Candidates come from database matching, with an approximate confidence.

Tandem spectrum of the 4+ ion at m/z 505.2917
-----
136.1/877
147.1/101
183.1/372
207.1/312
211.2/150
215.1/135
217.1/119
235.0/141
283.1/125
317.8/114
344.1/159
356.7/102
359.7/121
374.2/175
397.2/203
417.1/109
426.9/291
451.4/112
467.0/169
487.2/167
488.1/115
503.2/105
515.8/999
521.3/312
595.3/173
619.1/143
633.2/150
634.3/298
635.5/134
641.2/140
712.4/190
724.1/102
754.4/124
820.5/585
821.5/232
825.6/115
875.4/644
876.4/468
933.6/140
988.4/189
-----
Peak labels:
147.1: y1 +K
374.2: y3 +AR
521.3: y4 +F
634.3: y5 +L
820.5: y7 +GE
933.6: y8 +L
515.8: y9^2+ +P
235.0: b2 +YA
633.2: b5 +LRE
875.4: b7 +IE
988.4: b8 +I
503.2: y4-H2O
217.1: b2-H2O
487.2: b4-NH3
207.1: a2
136.1: Imm-Y
635.5: y5 iso1
821.5: y7 iso1
Call: YALREIEIPLGELFARK
Estimated confidence: 99%
Molecular formula: C94H152N24O25; Matched intensity: 60%; Cleavages seen: 10 of 16

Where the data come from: This sample is of Mus musculus origin. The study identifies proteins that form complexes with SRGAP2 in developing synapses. Sample details: strain: Swiss; material: brain synaptic membrane fraction; time: postnatal day 15; extract: co-immunoprecipitation, on-bead tryptic digest. The protease used was trypsin. Instrument: Orbitrap Fusion, HCD. Fragment tolerance: 0.5 m/z.